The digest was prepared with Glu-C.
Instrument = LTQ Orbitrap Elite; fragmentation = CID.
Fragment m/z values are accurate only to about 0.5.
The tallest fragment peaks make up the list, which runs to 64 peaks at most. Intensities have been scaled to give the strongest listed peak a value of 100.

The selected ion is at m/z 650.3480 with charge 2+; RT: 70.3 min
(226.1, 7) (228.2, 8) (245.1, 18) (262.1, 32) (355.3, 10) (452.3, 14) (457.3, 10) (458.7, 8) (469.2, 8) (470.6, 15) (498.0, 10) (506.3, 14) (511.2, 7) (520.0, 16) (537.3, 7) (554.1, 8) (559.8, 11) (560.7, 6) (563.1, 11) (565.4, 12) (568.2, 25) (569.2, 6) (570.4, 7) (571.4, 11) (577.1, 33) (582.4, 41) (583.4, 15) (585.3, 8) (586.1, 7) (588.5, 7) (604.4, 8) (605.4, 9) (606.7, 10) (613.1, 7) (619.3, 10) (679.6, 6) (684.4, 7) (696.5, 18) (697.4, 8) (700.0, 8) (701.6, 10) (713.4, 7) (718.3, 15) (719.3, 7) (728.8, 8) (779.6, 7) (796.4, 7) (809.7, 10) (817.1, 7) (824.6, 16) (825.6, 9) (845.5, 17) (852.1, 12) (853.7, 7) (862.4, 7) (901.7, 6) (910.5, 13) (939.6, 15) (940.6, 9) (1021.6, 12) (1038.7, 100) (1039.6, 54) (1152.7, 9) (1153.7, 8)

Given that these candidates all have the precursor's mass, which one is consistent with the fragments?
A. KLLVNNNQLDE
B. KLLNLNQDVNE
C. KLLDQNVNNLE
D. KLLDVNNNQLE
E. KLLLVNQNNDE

B, namely KLLNLNQDVNE. b and y ions matched: 5 for A, 14 for B, 7 for C, 7 for D and 5 for E.

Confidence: 99%
Fragment matches:
1038.7: b9
1039.6: b9+i
582.4: b5
577.1: b10(2+)
262.1: y2
696.5: b6
245.1: y2-NH3
824.6: b7
520.0: b9(2+)
583.4: b5+i
718.3: y6
939.6: b8
452.3: b4-NH3
565.4: b5-NH3
1021.6: b9-NH3
355.3: b3
825.6: b7+i
940.6: b8+i
1152.7: b10
697.4: b6+i
469.2: b4
604.4: y5
719.3: y6+i
796.4: a7
679.6: b6-NH3